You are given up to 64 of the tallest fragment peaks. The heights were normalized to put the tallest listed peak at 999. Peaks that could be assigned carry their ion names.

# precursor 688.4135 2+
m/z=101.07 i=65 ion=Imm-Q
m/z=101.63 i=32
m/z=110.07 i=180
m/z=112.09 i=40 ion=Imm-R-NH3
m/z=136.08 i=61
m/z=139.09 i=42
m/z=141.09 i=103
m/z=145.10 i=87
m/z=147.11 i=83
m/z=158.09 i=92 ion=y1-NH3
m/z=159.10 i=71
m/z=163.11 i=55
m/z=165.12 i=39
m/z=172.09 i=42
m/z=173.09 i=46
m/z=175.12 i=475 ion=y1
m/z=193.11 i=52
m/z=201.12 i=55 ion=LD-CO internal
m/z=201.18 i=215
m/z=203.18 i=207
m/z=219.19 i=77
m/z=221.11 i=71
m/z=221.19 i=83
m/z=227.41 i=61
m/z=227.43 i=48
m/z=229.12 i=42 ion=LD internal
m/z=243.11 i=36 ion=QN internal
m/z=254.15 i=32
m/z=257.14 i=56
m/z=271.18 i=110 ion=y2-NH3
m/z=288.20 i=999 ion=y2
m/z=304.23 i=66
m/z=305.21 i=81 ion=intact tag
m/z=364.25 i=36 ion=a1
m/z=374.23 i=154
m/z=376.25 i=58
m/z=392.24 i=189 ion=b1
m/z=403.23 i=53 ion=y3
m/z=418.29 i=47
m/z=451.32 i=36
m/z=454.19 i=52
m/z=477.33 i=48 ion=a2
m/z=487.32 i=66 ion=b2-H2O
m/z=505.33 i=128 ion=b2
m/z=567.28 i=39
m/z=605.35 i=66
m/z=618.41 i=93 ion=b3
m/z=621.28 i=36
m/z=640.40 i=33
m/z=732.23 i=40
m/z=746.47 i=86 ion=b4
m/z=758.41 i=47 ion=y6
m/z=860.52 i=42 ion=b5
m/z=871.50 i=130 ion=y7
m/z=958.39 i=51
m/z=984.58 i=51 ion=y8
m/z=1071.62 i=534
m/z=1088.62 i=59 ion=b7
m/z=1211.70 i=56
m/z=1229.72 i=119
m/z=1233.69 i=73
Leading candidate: [+304.2054]-SILQNLDLR (prob. 0.99)
Elemental formula: C53[13C]7H106N17[15N]O18
Theoretical neutral mass: 1374.8138 Da
Share of listed intensity explained: 49%
Cleavages seen: 8 of 8

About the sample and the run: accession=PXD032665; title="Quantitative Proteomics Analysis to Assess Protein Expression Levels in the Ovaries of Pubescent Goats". Species: Capra hircus. Sample conditions: strain: Anhui white goat; material: ovary; itraq mix: prepubertal and pubertal ovaries. The proteins had been digested by trypsin. For these measurements the instrument was Q Exactive HF.